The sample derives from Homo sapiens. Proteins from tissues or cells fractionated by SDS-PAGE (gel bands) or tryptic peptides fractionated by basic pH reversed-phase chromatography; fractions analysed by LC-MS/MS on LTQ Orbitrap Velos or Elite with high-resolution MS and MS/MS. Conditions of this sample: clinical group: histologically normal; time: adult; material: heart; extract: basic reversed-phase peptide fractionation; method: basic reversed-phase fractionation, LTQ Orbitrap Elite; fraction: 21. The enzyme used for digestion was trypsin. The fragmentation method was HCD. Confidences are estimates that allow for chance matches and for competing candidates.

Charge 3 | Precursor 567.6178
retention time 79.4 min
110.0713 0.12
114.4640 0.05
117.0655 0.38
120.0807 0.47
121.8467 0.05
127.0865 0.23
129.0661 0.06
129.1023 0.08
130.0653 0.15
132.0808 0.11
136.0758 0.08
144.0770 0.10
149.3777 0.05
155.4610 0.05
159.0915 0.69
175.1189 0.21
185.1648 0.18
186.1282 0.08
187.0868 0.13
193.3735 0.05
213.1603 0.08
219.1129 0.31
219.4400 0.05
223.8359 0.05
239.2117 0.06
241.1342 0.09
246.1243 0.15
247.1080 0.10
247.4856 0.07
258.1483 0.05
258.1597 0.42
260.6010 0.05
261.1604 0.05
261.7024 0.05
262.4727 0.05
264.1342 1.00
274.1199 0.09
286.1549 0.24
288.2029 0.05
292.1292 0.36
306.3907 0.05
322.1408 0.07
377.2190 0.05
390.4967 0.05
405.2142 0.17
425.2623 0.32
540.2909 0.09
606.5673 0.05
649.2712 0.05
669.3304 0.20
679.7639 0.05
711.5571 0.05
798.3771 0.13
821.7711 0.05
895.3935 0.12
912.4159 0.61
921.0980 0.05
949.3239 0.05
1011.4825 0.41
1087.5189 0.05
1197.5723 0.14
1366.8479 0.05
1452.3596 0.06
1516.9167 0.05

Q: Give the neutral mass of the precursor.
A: Mass (neutral) 1699.832 Da, computed as (m/z − 1.00728) × 3.

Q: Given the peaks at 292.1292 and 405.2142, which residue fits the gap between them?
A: For a gap of 113.0850, the match is leucine or isoleucine (L/I), with residue mass 113.0841.

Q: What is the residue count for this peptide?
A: Peptide length = 13 residues.

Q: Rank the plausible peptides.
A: {"[+43.0058]-TFLVWVNEEDHLR": "99%"}

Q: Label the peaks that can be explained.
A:
| m/z | ion |
|---|---|
| 110.0713 | imm. H |
| 117.0655 | a1 |
| 120.0807 | imm. F |
| 159.0915 | imm. W |
| 175.1189 | y1 |
| 185.1648 | int LV-CO |
| 213.1603 | int LV |
| 258.1597 | int VW-CO |
| 261.1604 | int FL |
| 264.1342 | a2 |
| 274.1199 | b2-H2O |
| 286.1549 | int VW |
| 288.2029 | y2 |
| 292.1292 | b2 |
| 377.2190 | a3 |
| 405.2142 | b3 |
| 425.2623 | y3 |
| 540.2909 | y4 |
| 669.3304 | y5 |
| 798.3771 | y6 |
| 895.3935 | y7-NH3 |
| 912.4159 | y7 |
| 1011.4825 | y8 |
| 1197.5723 | y9 |

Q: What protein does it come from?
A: Creatine kinase B-type (CKB, P12277), residues 224 to 236.

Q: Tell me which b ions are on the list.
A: b2 and b3.

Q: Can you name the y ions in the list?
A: y1, y2, y3, y4, y5, y6, y7, y8 and y9.